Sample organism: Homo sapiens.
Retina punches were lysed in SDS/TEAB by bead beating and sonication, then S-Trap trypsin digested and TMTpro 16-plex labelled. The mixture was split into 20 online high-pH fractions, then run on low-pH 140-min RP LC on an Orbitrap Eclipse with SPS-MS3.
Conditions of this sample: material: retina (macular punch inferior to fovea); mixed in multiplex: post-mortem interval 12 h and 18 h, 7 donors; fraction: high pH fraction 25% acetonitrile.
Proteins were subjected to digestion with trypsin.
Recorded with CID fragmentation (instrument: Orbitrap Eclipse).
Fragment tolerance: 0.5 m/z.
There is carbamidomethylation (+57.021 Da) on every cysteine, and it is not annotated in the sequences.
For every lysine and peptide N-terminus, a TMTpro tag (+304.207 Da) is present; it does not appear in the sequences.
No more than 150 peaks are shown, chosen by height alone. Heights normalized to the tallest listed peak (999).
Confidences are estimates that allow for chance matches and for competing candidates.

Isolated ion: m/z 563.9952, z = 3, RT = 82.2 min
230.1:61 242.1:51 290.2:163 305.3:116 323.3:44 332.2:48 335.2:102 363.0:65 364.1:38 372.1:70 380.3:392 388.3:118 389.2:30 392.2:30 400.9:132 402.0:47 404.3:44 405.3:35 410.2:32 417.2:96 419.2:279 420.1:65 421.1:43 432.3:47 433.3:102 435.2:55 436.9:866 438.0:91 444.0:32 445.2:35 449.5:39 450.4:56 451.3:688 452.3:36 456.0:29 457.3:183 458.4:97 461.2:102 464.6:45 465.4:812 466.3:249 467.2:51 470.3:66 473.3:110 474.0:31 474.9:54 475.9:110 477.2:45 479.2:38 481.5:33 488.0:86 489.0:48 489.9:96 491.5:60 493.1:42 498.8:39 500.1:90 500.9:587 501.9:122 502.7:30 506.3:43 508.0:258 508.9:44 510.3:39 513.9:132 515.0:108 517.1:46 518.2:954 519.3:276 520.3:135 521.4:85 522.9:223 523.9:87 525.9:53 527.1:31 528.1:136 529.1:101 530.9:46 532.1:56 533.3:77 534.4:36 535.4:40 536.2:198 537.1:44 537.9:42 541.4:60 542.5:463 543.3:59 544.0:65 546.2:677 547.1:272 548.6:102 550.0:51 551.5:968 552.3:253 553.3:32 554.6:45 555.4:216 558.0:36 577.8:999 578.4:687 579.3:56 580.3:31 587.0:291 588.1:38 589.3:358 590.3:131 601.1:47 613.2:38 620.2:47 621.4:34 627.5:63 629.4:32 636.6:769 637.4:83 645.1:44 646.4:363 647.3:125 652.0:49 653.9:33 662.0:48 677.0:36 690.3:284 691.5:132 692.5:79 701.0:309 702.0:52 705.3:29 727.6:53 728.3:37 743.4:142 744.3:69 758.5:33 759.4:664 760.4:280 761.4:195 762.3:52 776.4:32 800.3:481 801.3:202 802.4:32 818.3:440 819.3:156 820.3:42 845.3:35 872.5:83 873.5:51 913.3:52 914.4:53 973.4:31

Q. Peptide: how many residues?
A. The peptide is 13 residues long.

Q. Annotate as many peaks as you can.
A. y2 +DR at 290.2, y3 +E at 419.2, y4 +V at 518.2, y5 +A at 589.3, y6 +T at 690.3, y8 +GA at 818.3, y10++ +LL at 522.9, b2 +DL at 533.3, b3 +I at 646.4, b4 +L at 759.4, b5 +L at 872.5, b6++ +G at 465.4, b7++ +A at 500.9, b8++ +T at 551.5, b9++ +A at 587.0, b10++ +V at 636.6, b11++ +E at 701.0, b8-H2O++ at 542.5, a1 at 392.2, y4 M+1 at 519.3, b2 M+1 at 534.4, y5 M+1 at 590.3, b3 M+1 at 647.3, y6 M+1 at 691.5, b4 M+1 at 760.4, y8 M+1 at 819.3, b5 M+1 at 873.5

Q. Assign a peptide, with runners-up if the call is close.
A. DLILLGATAVEDR
ID confidence: 99%